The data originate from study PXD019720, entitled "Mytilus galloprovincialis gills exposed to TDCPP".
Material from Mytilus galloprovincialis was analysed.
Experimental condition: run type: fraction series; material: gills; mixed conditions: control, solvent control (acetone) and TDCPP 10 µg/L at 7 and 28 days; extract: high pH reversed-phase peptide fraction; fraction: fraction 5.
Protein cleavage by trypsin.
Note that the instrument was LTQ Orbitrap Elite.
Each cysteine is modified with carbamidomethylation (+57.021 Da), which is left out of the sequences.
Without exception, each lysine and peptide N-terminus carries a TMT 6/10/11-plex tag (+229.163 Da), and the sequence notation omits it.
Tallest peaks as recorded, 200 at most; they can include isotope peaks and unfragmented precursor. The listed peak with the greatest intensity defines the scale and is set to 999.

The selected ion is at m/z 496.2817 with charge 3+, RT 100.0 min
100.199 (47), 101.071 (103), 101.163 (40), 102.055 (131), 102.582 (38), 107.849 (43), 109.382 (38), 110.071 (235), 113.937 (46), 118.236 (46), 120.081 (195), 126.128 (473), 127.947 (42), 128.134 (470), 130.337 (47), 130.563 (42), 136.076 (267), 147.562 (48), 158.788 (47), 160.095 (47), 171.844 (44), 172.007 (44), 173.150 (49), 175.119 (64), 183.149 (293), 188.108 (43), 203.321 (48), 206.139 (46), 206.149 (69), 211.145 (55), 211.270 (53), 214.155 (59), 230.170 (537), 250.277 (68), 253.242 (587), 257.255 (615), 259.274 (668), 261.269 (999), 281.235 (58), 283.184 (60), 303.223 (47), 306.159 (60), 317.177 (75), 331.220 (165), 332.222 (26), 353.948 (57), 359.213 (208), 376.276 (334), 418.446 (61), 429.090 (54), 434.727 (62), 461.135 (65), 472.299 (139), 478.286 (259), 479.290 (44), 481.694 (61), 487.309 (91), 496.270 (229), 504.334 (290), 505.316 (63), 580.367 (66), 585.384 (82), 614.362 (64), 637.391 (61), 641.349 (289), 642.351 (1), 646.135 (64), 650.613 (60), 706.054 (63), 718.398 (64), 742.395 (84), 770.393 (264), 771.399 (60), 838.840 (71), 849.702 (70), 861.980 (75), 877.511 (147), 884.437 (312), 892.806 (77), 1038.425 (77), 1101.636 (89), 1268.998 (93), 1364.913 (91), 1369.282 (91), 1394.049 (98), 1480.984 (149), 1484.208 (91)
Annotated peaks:
immonium Q 101.07
immonium E 102.06
immonium F 120.08
tag reporter 126.13
tag reporter 128.13
immonium Y 136.08
tag ion 230.17
a_1 303.22
b_1 331.22
b_1 13C 332.22
y_1 376.28
b_2 478.29
b_2 13C 479.29
y_2-NH3 487.31
y_2 504.33
b_3 641.35
b_3 13C 642.35
a_4 742.40
b_4 770.39
b_4 13C 771.40
b_5 884.44
Top candidate: TFYENVQK (near certain, 99%)
Molecular formula: C63[13C]8H109N13[15N]2O19 | Calculated mass: 1485.8233 Da | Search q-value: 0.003 | Protein's organism: Mytilus galloprovincialis | Measured neutral mass: 1485.823 Da